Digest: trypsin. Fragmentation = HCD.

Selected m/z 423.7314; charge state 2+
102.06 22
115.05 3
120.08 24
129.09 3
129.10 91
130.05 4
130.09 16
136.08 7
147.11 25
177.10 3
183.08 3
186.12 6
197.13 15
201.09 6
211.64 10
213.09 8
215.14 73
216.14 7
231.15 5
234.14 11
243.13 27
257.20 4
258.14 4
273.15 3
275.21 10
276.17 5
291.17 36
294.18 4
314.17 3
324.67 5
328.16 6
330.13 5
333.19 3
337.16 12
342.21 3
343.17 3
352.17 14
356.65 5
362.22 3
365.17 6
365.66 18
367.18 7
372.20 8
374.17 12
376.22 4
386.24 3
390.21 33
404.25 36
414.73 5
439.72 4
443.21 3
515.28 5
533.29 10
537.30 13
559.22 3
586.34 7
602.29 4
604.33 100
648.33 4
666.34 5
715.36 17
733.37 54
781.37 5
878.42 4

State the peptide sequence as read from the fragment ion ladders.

Precursor record: m/z 423.7314 | charge 2+ | neutral mass 845.448 Da.

y ladder, starting at 19.018 for water plus a proton, read from the C-terminus:
y1 147.11: +128.09 = K
y2 234.14: +87.03 = S
y3 291.17: +57.03 = G
y4 404.25: +113.08 = L/I
y5 533.29: +129.04 = E
y6 604.33: +71.04 = A
y7 733.37: +129.04 = E
MH+ exceeds the last y ion by 113.09, corresponding to L/I

We read the b series from the N-terminus, starting from a proton (1.007):
b2 243.13: +242.12 = a gap that fits E + L/I, or K + N (order open)
b3 314.17: +71.04 = A
b4 443.21: +129.04 = E

LEAEIGSK, calculated mass 845.449 Da, is the peptide that was matched. The ladders do not distinguish L from I.

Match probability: 0.99
Ion assignments:
immonium E	102.06
y1-H2O	129.10
y1-NH3	130.09
y1	147.11
EA-H2O internal	183.08
EA internal	201.09
a2	215.14
a2 isotope	216.14
y2	234.14
b2	243.13
y5-H2O 2+	258.14
y3-H2O	273.15
y3	291.17
b3	314.17
EAE internal	330.13
y4-H2O	386.24
y4	404.25
precursor-H2O 2+	414.73
b4	443.21
y5-H2O	515.28
y5	533.29
y6	604.33
y7-H2O	715.36
y7	733.37